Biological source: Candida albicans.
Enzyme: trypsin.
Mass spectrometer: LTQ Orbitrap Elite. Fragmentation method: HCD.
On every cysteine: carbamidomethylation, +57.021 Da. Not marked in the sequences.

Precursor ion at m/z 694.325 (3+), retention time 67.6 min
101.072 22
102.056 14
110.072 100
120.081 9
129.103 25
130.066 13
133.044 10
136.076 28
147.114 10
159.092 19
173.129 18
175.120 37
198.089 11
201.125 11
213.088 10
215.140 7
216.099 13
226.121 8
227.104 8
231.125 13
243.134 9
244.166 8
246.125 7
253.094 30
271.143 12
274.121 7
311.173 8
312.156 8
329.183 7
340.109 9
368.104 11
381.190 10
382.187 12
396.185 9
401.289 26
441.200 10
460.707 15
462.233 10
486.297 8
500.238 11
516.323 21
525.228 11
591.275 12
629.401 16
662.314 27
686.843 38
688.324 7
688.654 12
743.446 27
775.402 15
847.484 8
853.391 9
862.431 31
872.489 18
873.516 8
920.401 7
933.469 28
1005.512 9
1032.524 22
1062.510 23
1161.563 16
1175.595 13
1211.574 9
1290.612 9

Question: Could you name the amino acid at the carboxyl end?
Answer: Residue: arginine (R).

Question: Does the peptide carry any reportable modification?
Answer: Negative.

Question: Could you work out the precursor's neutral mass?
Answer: First m/z − 1.00728, then × 3: 2079.953 Da.

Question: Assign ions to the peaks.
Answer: 175.120 y1, 401.289 y3, 629.401 y5, 743.446 y6, 872.489 y7, 1032.524 y8, 1161.563 y9, 1290.612 y10, 253.094 b2, 381.190 b3, 396.185 b6^2, 920.401 b7, 460.707 b7^2, 525.228 b8^2, 500.238 b4-H2O, 688.324 precursor-H2O^3, 688.654 precursor-NH3^3, 246.125 SW-CO internal, 274.121 SW internal, 102.056 E immonium, 110.072 H immonium, 133.044 C(cam) immonium, 159.092 W immonium

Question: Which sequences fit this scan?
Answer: HDKHSWEECENLDLIR
Estimated probability: 0.99

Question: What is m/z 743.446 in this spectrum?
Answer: The ion at m/z 743.446 is y6, corresponding to the last 6 residues (NLDLIR), charge 1+.

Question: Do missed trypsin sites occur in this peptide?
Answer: 1, located after K3.

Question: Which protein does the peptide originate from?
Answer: Uncharacterized protein (CAALFM_C105180CA, A0A1D8PDI3), residues 52 to 67.